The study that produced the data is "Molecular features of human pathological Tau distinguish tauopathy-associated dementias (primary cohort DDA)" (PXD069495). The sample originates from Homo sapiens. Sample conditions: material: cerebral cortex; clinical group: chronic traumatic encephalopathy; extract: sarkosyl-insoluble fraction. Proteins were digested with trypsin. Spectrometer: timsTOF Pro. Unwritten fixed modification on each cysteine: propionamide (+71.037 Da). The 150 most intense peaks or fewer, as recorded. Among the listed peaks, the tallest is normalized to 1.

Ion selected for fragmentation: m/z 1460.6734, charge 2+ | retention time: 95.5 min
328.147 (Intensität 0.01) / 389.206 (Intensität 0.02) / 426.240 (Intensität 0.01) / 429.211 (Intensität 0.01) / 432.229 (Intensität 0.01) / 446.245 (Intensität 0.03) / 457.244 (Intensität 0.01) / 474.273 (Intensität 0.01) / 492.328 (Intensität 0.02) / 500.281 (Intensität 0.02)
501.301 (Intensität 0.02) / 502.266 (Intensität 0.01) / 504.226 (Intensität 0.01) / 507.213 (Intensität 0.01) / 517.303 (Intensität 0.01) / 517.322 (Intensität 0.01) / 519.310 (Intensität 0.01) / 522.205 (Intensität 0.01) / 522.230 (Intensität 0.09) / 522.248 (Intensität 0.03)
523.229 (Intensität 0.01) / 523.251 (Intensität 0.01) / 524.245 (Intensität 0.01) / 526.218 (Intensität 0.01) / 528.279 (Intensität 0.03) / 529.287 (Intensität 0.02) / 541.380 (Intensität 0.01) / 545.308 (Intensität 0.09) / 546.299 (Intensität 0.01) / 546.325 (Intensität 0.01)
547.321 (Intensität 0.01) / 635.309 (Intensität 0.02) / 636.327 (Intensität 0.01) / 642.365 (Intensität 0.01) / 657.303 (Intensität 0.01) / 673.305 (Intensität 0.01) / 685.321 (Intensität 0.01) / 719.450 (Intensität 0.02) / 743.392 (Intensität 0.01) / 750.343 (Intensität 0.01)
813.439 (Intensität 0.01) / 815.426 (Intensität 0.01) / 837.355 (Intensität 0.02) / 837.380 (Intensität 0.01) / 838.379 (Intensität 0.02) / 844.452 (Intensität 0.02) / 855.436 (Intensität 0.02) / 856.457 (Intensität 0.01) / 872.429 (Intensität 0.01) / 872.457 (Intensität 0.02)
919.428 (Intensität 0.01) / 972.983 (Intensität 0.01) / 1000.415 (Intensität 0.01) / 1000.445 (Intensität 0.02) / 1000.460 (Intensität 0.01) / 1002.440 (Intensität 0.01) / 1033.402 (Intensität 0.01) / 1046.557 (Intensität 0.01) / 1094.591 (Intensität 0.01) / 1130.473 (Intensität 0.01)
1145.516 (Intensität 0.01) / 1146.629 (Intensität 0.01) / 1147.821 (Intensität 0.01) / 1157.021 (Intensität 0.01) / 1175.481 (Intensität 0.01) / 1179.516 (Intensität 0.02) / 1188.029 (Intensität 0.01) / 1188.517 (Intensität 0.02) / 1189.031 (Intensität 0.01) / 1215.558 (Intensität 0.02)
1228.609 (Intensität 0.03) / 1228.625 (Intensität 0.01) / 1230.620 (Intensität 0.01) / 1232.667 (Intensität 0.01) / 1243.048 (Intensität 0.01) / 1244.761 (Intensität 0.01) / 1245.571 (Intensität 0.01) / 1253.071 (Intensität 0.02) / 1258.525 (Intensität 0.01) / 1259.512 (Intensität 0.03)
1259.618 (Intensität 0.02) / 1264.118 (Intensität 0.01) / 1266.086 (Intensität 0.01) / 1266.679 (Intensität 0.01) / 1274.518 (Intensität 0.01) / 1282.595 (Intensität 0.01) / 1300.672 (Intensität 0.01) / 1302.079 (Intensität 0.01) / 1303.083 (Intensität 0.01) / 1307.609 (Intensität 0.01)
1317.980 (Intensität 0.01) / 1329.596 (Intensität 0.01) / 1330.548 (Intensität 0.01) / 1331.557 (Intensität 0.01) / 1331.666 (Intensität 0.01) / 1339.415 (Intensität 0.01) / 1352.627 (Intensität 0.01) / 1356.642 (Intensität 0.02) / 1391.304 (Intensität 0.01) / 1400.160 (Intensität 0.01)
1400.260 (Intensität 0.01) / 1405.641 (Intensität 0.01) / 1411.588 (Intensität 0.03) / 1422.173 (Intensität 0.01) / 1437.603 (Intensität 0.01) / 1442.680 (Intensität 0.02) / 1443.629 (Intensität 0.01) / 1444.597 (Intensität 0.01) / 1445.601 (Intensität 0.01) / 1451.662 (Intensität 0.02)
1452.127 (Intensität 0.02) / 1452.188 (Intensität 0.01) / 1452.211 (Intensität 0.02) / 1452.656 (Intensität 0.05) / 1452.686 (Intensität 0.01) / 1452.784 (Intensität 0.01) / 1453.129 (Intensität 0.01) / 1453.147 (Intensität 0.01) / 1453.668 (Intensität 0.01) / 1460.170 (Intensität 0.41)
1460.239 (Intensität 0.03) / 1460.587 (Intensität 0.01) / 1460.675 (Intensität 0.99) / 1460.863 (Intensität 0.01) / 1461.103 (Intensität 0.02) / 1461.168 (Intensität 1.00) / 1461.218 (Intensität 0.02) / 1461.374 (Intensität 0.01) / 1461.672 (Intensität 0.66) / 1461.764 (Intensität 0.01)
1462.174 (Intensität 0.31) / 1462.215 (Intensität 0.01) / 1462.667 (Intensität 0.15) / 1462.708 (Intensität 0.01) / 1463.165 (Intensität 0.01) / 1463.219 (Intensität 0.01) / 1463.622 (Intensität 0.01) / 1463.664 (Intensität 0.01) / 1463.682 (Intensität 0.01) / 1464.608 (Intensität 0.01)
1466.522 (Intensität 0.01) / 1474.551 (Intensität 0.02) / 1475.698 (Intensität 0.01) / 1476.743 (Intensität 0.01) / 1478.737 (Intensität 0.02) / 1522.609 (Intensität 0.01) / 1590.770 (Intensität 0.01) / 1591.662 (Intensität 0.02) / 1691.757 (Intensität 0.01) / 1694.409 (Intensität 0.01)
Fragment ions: none made
Suggested sequence: unidentified
Observed mass: 2919.332 Da